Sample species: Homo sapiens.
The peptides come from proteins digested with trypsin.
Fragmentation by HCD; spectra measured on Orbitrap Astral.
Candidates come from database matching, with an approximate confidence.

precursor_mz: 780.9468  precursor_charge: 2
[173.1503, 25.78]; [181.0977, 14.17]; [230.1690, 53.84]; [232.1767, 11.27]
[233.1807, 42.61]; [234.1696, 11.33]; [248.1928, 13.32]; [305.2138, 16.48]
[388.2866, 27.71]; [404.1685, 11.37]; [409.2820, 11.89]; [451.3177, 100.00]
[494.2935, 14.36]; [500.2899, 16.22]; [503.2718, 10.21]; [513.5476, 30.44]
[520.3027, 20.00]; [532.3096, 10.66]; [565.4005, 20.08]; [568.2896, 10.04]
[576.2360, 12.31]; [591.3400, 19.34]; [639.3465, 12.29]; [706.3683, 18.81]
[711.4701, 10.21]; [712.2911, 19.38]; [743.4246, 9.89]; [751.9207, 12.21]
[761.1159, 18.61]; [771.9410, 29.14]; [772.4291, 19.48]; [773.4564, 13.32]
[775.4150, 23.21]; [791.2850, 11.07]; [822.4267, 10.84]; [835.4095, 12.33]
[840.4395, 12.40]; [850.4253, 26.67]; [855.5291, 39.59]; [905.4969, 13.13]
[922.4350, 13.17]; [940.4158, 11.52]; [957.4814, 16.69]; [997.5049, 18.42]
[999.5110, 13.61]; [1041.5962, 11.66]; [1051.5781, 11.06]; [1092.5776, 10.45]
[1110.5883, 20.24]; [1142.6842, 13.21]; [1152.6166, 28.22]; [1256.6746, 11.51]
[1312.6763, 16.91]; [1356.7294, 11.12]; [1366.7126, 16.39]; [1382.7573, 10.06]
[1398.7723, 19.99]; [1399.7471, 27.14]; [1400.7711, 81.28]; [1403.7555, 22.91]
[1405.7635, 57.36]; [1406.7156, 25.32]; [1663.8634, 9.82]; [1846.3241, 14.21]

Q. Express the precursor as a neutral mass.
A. A neutral mass of 1559.879 Da follows from (m/z − 1.00728) × 2.

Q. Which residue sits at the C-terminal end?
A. Lysine [K].

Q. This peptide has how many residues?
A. The peptide has 9 residues.

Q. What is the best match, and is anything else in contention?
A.
1) [TMTpro]-SQADGSFLK[TMTpro] (prob. 98%)

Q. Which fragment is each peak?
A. 305.2138 is tag ion, 451.3177 is y1+, 503.2718 is b2-NH3+, 520.3027 is b2+, 591.3400 is b3+, 706.3683 is b4+, 711.4701 is y3+, 771.9410 is prec-H2O++, 772.4291 is prec-NH3++, 822.4267 is a6+, 850.4253 is b6+, 855.5291 is y5+, 997.5049 is b7+, 1041.5962 is y7+, 1092.5776 is b8-H2O+, 1110.5883 is b8+, 1152.6166 is y8-NH3+

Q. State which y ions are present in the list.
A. y1, y3, y5 and y7.

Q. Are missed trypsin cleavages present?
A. Missed cleavages: none.

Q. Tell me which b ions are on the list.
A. b2, b3, b4, b6, b7 and b8.

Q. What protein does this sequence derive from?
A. Utrophin (UTRN, P46939), residues 2047 to 2055.